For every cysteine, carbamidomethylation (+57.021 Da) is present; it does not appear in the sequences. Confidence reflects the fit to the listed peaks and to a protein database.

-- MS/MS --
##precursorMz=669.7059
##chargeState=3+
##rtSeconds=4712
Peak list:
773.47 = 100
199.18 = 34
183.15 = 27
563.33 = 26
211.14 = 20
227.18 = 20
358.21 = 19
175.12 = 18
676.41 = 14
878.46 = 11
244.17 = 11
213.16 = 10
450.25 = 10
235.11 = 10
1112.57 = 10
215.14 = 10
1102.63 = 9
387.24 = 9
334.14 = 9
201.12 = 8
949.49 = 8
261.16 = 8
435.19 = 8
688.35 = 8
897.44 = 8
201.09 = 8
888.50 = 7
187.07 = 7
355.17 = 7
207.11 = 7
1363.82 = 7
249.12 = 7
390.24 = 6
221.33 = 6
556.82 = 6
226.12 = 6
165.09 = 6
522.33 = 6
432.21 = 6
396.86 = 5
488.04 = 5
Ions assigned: y1 +R 175.12, y3 +FQ 450.25, y4 +L 563.33, y5 +L 676.41, y6 +P 773.47, y6++ 387.24, y9 +SEI 1102.63, b2 +AD 187.07, b3 +F 334.14, b4 +T 435.19, internal PIF 358.21
Rank 1: ADFTPIFLSEIPLLFQR, 0.99
Mods: none
Calculated mass: 2006.0877 Da
Error: +4.1 ppm
Share of listed intensity explained: 44%
Backbone bonds with an ion: 9 of 16
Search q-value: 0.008
Measured neutral mass: 2006.096 Da

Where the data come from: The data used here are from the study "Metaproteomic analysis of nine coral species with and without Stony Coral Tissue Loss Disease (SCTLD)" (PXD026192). Conditions of this sample: organism: Colpophyllia natans; material: coral nubbin (tissue with skeleton). Proteolysis: trypsin. Measurements were performed with Orbitrap Fusion Lumos as the instrument.